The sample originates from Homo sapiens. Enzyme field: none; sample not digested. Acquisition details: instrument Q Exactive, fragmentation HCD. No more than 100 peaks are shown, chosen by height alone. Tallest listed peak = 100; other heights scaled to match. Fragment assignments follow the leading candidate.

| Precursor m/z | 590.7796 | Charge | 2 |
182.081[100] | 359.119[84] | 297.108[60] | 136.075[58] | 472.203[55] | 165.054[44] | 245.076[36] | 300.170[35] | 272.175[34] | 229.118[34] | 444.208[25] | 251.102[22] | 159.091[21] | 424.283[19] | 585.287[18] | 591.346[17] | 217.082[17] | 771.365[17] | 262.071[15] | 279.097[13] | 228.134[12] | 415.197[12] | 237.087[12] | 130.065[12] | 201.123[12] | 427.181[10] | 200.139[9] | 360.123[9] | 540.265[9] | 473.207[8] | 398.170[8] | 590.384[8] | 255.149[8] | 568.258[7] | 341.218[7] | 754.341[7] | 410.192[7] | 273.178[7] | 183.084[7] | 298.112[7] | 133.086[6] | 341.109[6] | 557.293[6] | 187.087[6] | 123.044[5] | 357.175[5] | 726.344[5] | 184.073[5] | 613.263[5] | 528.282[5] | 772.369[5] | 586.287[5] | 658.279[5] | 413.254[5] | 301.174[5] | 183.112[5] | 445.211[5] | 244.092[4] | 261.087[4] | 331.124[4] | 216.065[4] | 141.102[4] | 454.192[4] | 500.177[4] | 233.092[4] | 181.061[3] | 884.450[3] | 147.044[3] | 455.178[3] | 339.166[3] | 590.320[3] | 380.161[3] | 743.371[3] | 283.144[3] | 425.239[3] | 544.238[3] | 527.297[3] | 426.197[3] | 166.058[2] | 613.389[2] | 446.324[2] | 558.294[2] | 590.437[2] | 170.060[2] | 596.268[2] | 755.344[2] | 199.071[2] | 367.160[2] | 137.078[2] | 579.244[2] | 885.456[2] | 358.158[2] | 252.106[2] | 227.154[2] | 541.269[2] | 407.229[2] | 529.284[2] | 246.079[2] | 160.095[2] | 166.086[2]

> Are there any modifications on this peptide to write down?
No, nothing to report.

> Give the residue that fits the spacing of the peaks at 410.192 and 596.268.
Subtraction gives 186.076, which matches the residue mass of tryptophan (W) (186.079).

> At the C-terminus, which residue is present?
Tyrosine, Y.

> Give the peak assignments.
| m/z | ion |
|---|---|
| 182.081 | y1 |
| 297.108 | y2 |
| 410.192 | y3 |
| 596.268 | y4 |
| 245.076 | b2 |
| 359.119 | b3 |
| 472.203 | b4 |
| 585.287 | b5 |
| 771.365 | b6 |
| 884.450 | b7 |
| 279.097 | y2-H2O |
| 341.109 | b3-H2O |
| 454.192 | b4-H2O |
| 455.178 | b4-NH3 |
| 568.258 | b5-NH3 |
| 754.341 | b6-NH3 |
| 217.082 | a2 |
| 331.124 | a3 |
| 444.208 | a4 |
| 557.293 | a5 |
| 743.371 | a6 |
| 200.139 | internal NI-CO |
| 201.123 | internal LD-CO |
| 228.134 | internal NI |
| 229.118 | internal LD |
| 244.092 | internal EN |
| 272.175 | internal LW-CO |
| 300.170 | internal LW |
| 339.166 | internal ENI-H2O |
| 341.218 | internal NIL |
| 357.175 | internal ENI |
| 413.254 | internal ILW |
| 415.197 | internal WLD |
| 527.297 | internal NILW |
| 528.282 | internal LWLD |
| 136.075 | imm Y |
| 159.091 | imm W |
| 137.078 | imm Y M+1 |
| 160.095 | imm W M+1 |
| 183.084 | y1 M+1 |
| 246.079 | b2 M+1 |
| 273.178 | internal LW-CO M+1 |
| 298.112 | y2 M+1 |
| 301.174 | internal LW M+1 |
| 360.123 | b3 M+1 |
| 445.211 | a4 M+1 |
| 473.207 | b4 M+1 |
| 529.284 | internal LWLD M+1 |
| 558.294 | a5 M+1 |
| 586.287 | b5 M+1 |
| 755.344 | b6-NH3 M+1 |
| 772.369 | b6 M+1 |
| 885.456 | b7 M+1 |

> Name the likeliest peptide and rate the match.
1. DENILWLDY, probability 99%

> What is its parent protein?
Pyruvate kinase PKM (PKM, P14618), residues 153 to 161.

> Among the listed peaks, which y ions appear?
y1, y2, y3 and y4.

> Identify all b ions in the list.
b2, b3, b4, b5, b6 and b7.

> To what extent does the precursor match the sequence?
The theoretical m/z is 590.7797, which gives an error of -0.1 ppm.